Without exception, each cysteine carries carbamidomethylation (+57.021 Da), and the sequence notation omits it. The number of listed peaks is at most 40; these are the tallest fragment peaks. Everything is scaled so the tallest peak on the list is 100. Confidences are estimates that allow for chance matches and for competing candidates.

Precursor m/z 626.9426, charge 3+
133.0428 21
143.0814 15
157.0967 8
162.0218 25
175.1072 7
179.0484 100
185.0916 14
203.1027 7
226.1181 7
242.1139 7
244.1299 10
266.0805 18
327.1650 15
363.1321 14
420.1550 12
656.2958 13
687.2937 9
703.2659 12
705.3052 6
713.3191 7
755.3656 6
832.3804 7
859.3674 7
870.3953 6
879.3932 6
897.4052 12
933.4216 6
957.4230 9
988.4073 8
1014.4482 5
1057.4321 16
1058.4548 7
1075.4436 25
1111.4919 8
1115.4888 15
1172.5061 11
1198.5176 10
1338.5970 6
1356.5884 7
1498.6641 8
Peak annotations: 179.0484 = y1 +C; 266.0805 = y2 +S; 363.1321 = y3 +P; 420.1550 = y4 +G; 703.2659 = y7 +PAD; 859.3674 = y8 +R; 988.4073 = y9 +E; 1075.4436 = y10 +S; 143.0814 = b2 +AA; 244.1299 = b3 +T; 705.3052 = b8; 1057.4321 = y10-H2O; 226.1181 = b3-H2O; 327.1650 = b4-H2O; 687.2937 = b8-H2O; 1498.6641 = b16-H2O; 157.0967 = PS-CO internal; 175.1072 = TT-CO internal; 185.0916 = PS internal; 203.1027 = TT internal; 242.1139 = GPS internal; 133.0428 = immonium C(cam)
Peptide candidates:
1) AATTGTSDVSERPADGPSC (0.99)
Modifications: only the fixed ones; Formula: C73H119N23O33S; Calculated mass: 1877.8061 Da; Precursor mass error: -0.1 ppm; Bonds covered: 11 of 18; Precursor neutral mass: 1877.806 Da

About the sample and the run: The sample derives from Sordaria macrospora. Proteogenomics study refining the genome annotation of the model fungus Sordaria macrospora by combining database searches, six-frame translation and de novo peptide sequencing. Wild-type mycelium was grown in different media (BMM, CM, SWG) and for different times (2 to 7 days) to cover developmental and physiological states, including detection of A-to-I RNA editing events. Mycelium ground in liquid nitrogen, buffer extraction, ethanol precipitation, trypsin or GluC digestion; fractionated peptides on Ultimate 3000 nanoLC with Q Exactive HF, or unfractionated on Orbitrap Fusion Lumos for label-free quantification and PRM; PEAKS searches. Recorded for this sample: strain: R19027 (wild type); genotype: wild type; genome: PRJNA391581; material: mycelium; time: 7 days; medium: BMM liquid medium; method: trypsin digestion, pH 8. Proteolysis was carried out with trypsin.